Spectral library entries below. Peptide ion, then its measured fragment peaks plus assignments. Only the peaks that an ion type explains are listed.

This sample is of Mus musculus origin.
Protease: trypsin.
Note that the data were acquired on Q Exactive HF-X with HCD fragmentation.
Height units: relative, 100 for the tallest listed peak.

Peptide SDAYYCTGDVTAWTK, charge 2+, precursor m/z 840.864
(129.102 13) <y1-H2O>
(136.076 69) <immonium Y>
(147.113 9) <y1>
(175.071 8) <a2>
(203.066 48) <b2>
(248.160 18) <y2>
(274.103 100) <b3>
(299.139 14) <internal YY-CO>
(327.133 5) <internal YY>
(350.134 4) <internal DAY>
(409.171 21) <a4>
(434.239 24) <y3>
(437.166 17) <b4>
(505.276 14) <y4>
(572.231 4) <a5>
(600.226 3) <b5>
(606.324 17) <y5>
(703.236 2) <b6>
(705.393 11) <y6>
(877.440 16) <y8>
(978.487 21) <y9>
(1063.485 4) <y10-H2O>
(1081.496 48) <y10>
(1226.546 4) <y11-H2O>
(1244.560 37) <y11>
(1407.624 6) <y12>
(1478.652 2) <y13>
Match confidence: 99%

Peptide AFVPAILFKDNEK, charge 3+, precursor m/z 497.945
(120.081 100) <immonium F>
(129.102 20) <y1-H2O>
(141.102 21) <internal PA-CO>
(147.113 12) <y1>
(169.097 53) <internal PA>
(191.118 82) <a2>
(219.113 57) <b2>
(268.166 5) <internal VPA>
(282.181 27) <internal PAI>
(390.198 6) <y3>
(395.265 7) <internal PAIL>
(447.240 2) <y7 2+>
(503.782 6) <y8 2+>
(505.223 8) <y4>
(587.826 31) <y10 2+>
(616.292 1) <y5-NH3>
(633.320 9) <y5>
(637.366 4) <y11 2+>
(762.385 2) <y6-H2O>
(763.368 2) <y6-NH3>
(780.389 21) <y6>
(875.466 1) <y7-H2O>
(876.448 2) <y7-NH3>
(893.471 21) <y7>
(989.537 1) <y8-NH3>
(1006.553 11) <y8>
(1077.591 8) <y9>
(1174.641 3) <y10>
Match confidence: 99%

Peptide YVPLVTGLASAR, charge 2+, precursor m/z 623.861
(86.097 89) <immonium L/I>
(136.076 74) <immonium Y>
(175.119 35) <y1>
(183.149 79) <internal PL-CO>
(201.124 16) <internal VT>
(211.144 100) <internal PL>
(235.144 63) <a2>
(263.139 14) <b2>
(310.213 26) <internal VPL>
(333.189 6) <y3>
(404.225 9) <y4>
(411.261 5) <internal PLVT>
(492.796 44) <y10 2+>
(517.309 6) <y5>
(574.331 30) <y6>
(675.379 67) <y7>
(774.447 66) <y8>
(887.537 18) <y9>
(984.583 51) <y10>
Match confidence: 99%